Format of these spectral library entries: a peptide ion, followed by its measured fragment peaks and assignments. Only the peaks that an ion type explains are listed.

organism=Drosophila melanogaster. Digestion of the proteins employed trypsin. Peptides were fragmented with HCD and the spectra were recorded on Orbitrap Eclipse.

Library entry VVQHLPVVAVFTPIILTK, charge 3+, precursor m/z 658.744
171.113	133	internal VA
183.149	147	internal LP-CO
197.128	92	internal PV
199.180	83	internal II-CO
211.144	203	internal LP
221.128	108	internal FT-CO
227.175	70	internal II
228.134	95	internal VQ
247.144	77	internal VF
248.160	108	y2
249.123	131	internal FT
251.150	65	internal HL
312.193	77	internal TPI
324.228	263	internal PII
342.735	203	y6++
361.244	192	y3
387.237	108	b7++
425.275	83	internal TPII
436.770	98	b8++
437.312	110	internal PIIL
464.261	206	b4
472.290	223	b9++
474.327	224	y4
478.277	88	internal VQHL
538.360	112	internal PIILT
549.350	147	a5
577.345	999	b5
587.412	69	y5
674.397	190	b6
684.465	999	y6
767.497	64	y7-H2O
773.466	739	b7
785.512	604	y7
872.534	481	b8
932.579	823	y8
943.570	862	b9
1031.648	236	y9
1042.638	249	b10
1102.683	139	y10
ID confidence: 99%

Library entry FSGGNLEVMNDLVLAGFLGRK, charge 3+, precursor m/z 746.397
171.113	234	internal LG
200.139	133	internal NL-CO
201.123	215	internal EV-CO
207.113	426	a2
217.097	142	b2-H2O
228.134	134	internal NL
229.118	138	internal EV
235.108	287	b2
242.149	157	internal LAG
243.133	144	internal LE
318.181	354	internal GFL
360.235	136	y3
361.118	160	internal MND
446.166	164	b5-NH3
473.319	171	y4
677.408	737	y6
717.401	179	y13++
717.902	198	y13++ iso1
748.445	731	y7
766.933	272	y14++
822.449	149	y15-H2O++
831.454	419	y15++
861.528	999	y8
887.995	231	y16++
960.589	403	y9
1002.038	196	y19++
1045.550	136	y20++
1073.677	186	y10
1164.492	187	b11
1188.707	168	y11
1302.747	269	y12
1433.792	274	y13
1532.859	152	y14
ID confidence: 99%

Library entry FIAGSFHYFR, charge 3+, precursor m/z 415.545
120.081	999	immonium F
136.076	47	immonium Y
175.119	149	y1
216.098	68	internal AGS
233.165	381	a2
305.159	65	y2-NH3
311.659	282	y4++
322.187	116	y2
385.193	72	y5++
428.708	56	y6++
457.219	125	y7++
485.250	399	y3
492.738	157	y8++
622.309	391	y4
769.376	100	y5
856.409	62	y6
913.429	130	y7
984.466	70	y8
ID confidence: 99%